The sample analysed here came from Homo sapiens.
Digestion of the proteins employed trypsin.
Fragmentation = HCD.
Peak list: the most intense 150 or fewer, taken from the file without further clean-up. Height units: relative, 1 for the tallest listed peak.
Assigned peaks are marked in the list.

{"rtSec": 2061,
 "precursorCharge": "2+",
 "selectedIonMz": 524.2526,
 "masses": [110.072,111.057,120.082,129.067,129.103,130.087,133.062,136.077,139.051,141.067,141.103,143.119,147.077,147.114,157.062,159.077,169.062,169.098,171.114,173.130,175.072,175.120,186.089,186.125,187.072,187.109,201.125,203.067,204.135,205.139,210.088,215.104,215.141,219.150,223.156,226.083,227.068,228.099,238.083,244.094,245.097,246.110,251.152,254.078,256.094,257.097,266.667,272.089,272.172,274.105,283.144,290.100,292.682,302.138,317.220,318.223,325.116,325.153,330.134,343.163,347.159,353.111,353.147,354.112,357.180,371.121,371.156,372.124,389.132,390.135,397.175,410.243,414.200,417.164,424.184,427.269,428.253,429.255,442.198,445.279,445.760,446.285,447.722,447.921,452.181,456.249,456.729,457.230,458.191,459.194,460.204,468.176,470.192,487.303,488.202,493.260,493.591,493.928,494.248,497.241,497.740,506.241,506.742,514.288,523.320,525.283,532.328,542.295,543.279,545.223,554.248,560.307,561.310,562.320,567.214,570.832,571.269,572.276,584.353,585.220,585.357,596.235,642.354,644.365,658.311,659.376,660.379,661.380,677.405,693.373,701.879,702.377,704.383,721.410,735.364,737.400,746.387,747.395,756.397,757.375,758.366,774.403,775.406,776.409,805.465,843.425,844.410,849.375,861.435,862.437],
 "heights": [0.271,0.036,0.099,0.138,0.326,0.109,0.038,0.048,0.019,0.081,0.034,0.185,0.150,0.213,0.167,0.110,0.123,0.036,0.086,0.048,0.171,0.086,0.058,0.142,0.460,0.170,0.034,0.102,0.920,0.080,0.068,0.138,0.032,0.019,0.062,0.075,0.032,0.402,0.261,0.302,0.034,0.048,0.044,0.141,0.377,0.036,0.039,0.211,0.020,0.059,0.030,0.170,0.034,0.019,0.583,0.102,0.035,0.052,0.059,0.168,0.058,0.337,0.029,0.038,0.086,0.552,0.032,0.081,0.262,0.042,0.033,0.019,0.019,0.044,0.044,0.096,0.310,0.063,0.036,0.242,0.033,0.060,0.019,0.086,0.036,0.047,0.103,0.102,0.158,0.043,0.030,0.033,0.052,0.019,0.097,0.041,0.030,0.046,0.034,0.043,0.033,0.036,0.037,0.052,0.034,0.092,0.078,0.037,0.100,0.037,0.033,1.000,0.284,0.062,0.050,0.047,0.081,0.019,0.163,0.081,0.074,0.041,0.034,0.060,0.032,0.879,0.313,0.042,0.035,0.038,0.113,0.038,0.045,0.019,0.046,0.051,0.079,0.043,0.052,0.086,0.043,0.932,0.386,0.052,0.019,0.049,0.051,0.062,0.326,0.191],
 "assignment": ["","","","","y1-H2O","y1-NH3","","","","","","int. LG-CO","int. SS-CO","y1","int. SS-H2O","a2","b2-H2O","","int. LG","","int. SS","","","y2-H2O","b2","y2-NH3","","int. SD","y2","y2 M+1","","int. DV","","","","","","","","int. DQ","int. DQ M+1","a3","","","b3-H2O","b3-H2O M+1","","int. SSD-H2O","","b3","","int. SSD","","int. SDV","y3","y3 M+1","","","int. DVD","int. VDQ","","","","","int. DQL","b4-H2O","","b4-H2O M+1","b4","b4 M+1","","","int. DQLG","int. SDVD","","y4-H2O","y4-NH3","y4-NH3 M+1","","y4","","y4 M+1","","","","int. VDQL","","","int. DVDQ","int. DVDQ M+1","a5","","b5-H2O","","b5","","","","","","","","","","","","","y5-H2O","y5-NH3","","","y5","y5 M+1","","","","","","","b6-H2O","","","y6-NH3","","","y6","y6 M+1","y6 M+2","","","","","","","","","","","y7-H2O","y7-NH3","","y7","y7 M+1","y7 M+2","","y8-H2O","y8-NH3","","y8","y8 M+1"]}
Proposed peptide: [+42.0106]-GSSDVDQLGK - 99%
Modifications: acetylation on the N-terminus | Intensity explained: 71% | Protein: Cyclin-dependent kinase 6 (CDK6, Q00534) | Taxon: Homo sapiens | Precursor neutral mass: 1046.491 Da | Residues the ladder does not order: G1-S2